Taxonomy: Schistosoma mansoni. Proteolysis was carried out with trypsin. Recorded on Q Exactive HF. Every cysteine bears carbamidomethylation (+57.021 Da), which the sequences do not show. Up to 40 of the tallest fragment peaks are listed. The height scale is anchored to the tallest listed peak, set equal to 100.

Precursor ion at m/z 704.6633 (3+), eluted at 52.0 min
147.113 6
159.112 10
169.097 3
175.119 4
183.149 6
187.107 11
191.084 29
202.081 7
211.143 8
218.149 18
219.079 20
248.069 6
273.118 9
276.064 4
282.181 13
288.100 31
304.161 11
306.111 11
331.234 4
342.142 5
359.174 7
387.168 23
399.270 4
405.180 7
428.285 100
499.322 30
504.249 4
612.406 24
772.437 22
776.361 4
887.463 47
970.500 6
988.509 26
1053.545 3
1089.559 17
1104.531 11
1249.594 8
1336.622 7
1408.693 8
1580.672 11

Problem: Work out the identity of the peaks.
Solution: 147.113 y1, 159.112 SV-CO internal, 169.097 AP internal, 183.149 PL-CO internal, 187.107 SV internal, 191.084 a2, 202.081 SN internal, 211.143 PL internal, 218.149 y2, 219.079 b2, 248.069 SC internal, 273.118 SNA internal, 276.064 N[+0.9840]C internal, 282.181 LAP internal, 288.100 b3-H2O, 306.111 b3, 331.234 y3, 387.168 b4-H2O, 405.180 b4, 428.285 y4, 499.322 y5, 504.249 b5, 612.406 y6, 772.437 y7, 776.361 b8, 887.463 y8, 970.500 y9-H2O, 988.509 y9, 1089.559 y10, 1249.594 y11, 1336.622 y12

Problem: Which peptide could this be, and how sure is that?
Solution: SMSVVSNASCTTN[+0.9840]CLAPLAK, probability 99%

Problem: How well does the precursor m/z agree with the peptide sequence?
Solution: Against the calculated m/z of 704.6638, the error is -0.8 ppm.

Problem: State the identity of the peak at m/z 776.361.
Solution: m/z 776.361 represents b8, namely the first 8 residues (SMSVVSNA), charge 1+.

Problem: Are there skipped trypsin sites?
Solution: Zero missed sites.